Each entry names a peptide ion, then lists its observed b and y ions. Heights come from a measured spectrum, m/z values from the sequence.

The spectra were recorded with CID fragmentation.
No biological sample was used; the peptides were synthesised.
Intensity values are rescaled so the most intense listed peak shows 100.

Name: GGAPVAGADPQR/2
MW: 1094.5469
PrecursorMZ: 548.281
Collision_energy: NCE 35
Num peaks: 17
175.119 3 y1+
283.140 2 b4+
382.208 10 b5+
400.230 21 y3+
453.246 39 b6+
455.741 100 y9++
491.259 8 y10++
510.267 6 b7+
515.257 18 y4+
581.304 8 b8+
586.294 6 y5+
643.316 57 y6+
696.331 13 b9+
714.353 25 y7+
813.421 3 y8+
910.474 3 y9+
921.442 4 b11+

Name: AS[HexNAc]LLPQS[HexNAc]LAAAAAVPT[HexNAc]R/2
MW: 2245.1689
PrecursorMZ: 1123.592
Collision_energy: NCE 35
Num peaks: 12
576.299 100 y3+
588.324 2 b4+
675.367 10 y4+
685.377 3 b5+
746.404 8 y5+
817.441 10 y6+
829.933 3 y13++
888.479 4 y7+
959.516 3 y8+
1030.553 5 y9+
1088.073 2 y16++
1658.859 12 y13+

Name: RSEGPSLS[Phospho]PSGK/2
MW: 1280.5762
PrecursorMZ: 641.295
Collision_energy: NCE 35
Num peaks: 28
204.134 8 y2+
244.140 10 b2+
291.166 9 y3+
373.183 36 b3+
378.170 2 y7++
388.219 100 y4+
430.204 9 b4+
447.689 1 b8++
455.208 1 y9++
496.216 2 b9++
519.729 7 y10++
527.257 5 b5+
539.732 4 b10++
555.217 18 y5+
563.245 5 y11++
568.243 5 b11++
614.289 35 b6+
668.302 4 y6+
727.373 34 b7+
755.333 4 y7+
852.386 6 y8+
894.372 6 b8+
909.408 15 y9+
991.424 5 b9+
1038.450 7 y10+
1078.456 2 b10+
1125.482 2 y11+
1135.478 7 b11+

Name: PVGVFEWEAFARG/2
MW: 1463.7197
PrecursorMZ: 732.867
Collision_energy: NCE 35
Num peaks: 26
254.150 12 b3+
303.178 5 y3+
325.666 24 y6++
353.218 23 b4+
450.246 19 y4+
483.227 1 y8++
500.287 10 b5+
521.283 26 y5+
556.762 6 y9++
606.296 3 y10++
629.329 21 b6+
634.807 2 y11++
650.326 32 y6+
684.341 8 y12++
695.351 83 b12++
815.409 10 b7+
836.405 44 y7+
944.451 10 b8+
965.448 44 y8+
1015.488 8 b9+
1112.516 100 y9+
1162.557 8 b10+
1211.584 18 y10+
1233.594 6 b11+
1268.606 54 y11+
1367.674 4 y12+

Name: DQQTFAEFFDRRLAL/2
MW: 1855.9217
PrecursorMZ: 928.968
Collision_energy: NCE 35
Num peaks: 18
472.324 3 y4+
473.199 2 b4+
519.298 2 y8++
628.425 39 y5+
691.305 1 b6+
692.872 2 y11++
743.452 2 y6+
771.360 5 b12++
807.425 3 y13++
820.347 2 b7+
827.902 1 b13++
863.421 26 b14++
871.455 100 y14++
967.416 2 b8+
1037.589 3 y8+
1114.484 3 b9+
1229.511 2 b10+
1385.612 1 b11+

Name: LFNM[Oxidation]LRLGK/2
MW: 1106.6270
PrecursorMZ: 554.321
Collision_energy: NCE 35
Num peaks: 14
204.134 1 y2+
261.160 3 b2+
317.218 2 y3+
375.203 2 b3+
424.245 10 y7++
473.319 4 y4+
497.779 6 y8++
522.238 100 b4+
586.404 4 y5+
733.439 2 y6+
791.423 3 b6+
847.482 10 y7+
904.507 3 b7+
961.529 3 b8+

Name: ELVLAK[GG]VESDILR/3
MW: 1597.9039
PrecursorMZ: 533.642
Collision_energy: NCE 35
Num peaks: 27
175.119 7 y1+
201.147 4 y3++
243.134 12 b2+
288.203 25 y2+
302.177 9 y5++
342.202 10 b3+
366.698 43 y6++
384.734 2 b6++
401.287 16 y3+
416.232 34 y7++
434.269 5 b7++
455.286 6 b4+
498.790 11 b8++
516.314 45 y4+
526.324 6 b5+
537.301 10 y8++
542.306 14 b9++
572.820 100 y9++
599.819 4 b10++
603.346 99 y5+
629.362 52 y10++
656.361 2 b11++
678.896 26 y11++
732.389 59 y6+
735.438 3 y12++
831.457 8 y7+
867.530 2 b7+

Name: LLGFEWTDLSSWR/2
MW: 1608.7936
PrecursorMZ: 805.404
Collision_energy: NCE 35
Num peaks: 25
227.175 1 b2+
284.197 6 b3+
361.198 10 y2+
431.265 8 b4+
448.230 36 y3+
535.262 57 y4+
560.308 19 b5+
590.275 2 y9++
648.346 29 y5+
663.809 3 y10++
692.320 13 y11++
746.387 29 b6+
748.862 14 y12++
763.373 42 y6+
847.435 10 b7+
864.421 79 y7+
962.462 16 b8+
1050.500 100 y8+
1075.546 21 b9+
1162.578 12 b10+
1179.543 58 y9+
1249.610 3 b11+
1326.611 8 y10+
1383.633 43 y11+
1435.689 3 b12+

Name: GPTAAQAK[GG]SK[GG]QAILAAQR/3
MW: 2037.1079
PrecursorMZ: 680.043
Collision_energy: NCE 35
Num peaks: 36
256.129 4 b3+
303.178 7 y2+
327.166 5 b4+
336.214 1 y6++
374.215 25 y3+
398.203 9 b5+
420.222 7 b8++
435.761 2 y8++
445.252 58 y4+
526.262 11 b6+
556.830 13 y9++
558.336 100 y5+
584.807 42 b10++
597.299 12 b7+
600.346 39 y10++
648.836 48 b11++
671.420 75 y6+
684.355 2 b12++
721.415 34 y11++
740.897 39 b13++
742.457 61 y7+
756.934 34 y12++
797.439 31 b14++
820.963 11 y13++
832.958 29 b15++
839.437 31 b8+
856.482 63 y14++
868.476 9 b16++
870.516 47 y8+
892.000 29 y15++
926.469 10 b9+
932.505 7 b17++
942.524 17 y16++
1112.653 3 y9+
1168.607 4 b10+
1199.686 3 y10+

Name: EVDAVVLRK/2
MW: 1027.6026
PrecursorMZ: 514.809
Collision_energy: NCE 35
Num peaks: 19
147.113 2 y1+
229.118 15 b2+
258.187 2 y4++
303.214 19 y2+
307.721 4 y5++
343.240 48 y6++
344.145 18 b3+
400.753 83 y7++
415.182 31 b4+
416.298 56 y3+
441.756 6 b8++
450.287 52 y8++
613.319 7 b6+
614.435 66 y5+
685.472 58 y6+
726.403 2 b7+
800.499 100 y7+
882.504 32 b8+
899.567 2 y8+

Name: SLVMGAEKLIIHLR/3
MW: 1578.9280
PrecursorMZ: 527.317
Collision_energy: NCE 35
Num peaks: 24
201.123 9 b2+
269.677 2 y4++
288.203 2 y2+
300.192 6 b3+
326.219 2 y5++
425.262 6 y3+
431.232 2 b4+
465.260 4 b9++
488.254 1 b5+
511.329 2 y8++
538.346 11 y4+
546.848 3 y9++
575.359 28 y10++
640.879 59 y11++
646.873 4 b12++
651.430 3 y5+
688.333 1 b7+
690.413 100 y12++
703.415 2 b13++
746.955 1 y13++
764.514 1 y6+
816.428 2 b8+
929.512 5 b9+
1042.597 2 b10+

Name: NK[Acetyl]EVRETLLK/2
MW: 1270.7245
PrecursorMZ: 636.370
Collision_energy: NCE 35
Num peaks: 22
260.197 19 y2+
285.156 15 b2+
373.281 7 y3+
399.709 2 b6++
414.198 10 b3+
429.774 1 y7++
450.233 23 b7++
474.329 21 y4+
494.295 2 y8++
506.775 13 b8++
513.267 6 b4+
563.317 7 b9++
579.348 12 y9++
603.371 5 y5+
669.368 8 b5+
759.472 14 y6+
798.410 26 b6+
858.541 17 y7+
899.458 21 b7+
987.583 25 y8+
1012.542 87 b8+
1125.626 100 b9+

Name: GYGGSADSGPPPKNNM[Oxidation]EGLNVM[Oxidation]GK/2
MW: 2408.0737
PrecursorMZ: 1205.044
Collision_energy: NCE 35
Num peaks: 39
351.170 1 y3+
450.238 4 y4+
564.281 7 y5+
608.231 9 b7+
677.365 6 y6+
695.263 3 b8+
734.387 21 y7+
752.285 3 b9+
829.405 4 y15++
838.354 6 b17++
857.916 6 y16++
863.429 6 y8+
901.432 100 y17++
946.390 6 b11+
958.946 6 y18++
980.429 1 b20++
994.464 4 y19++
1010.465 3 y9+
1029.963 9 b21++
1037.980 6 y20++
1066.491 6 y21++
1095.002 16 y22++
1103.481 3 b22++
1124.507 11 y10+
1171.538 13 b13+
1176.533 4 y23++
1238.550 9 y11+
1285.581 4 b14+
1399.624 11 b15+
1463.698 6 y13+
1546.659 3 b16+
1560.751 6 y14+
1657.804 13 y15+
1675.702 10 b17+
1714.825 4 y16+
1732.723 3 b18+
1801.857 7 y17+
1845.807 7 b19+
1959.850 4 b20+

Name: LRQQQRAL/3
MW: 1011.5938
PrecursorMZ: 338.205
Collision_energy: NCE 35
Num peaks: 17
132.102 10 y1+
199.629 6 b3++
203.139 5 y2+
244.153 2 y4++
263.658 20 b4++
270.192 20 b2+
308.182 6 y5++
327.688 23 b5++
359.240 37 y3+
372.212 14 y6++
398.251 12 b3+
405.738 17 b6++
441.257 100 b7++
450.262 60 y7++
487.299 34 y4+
526.310 4 b4+
615.357 2 y5+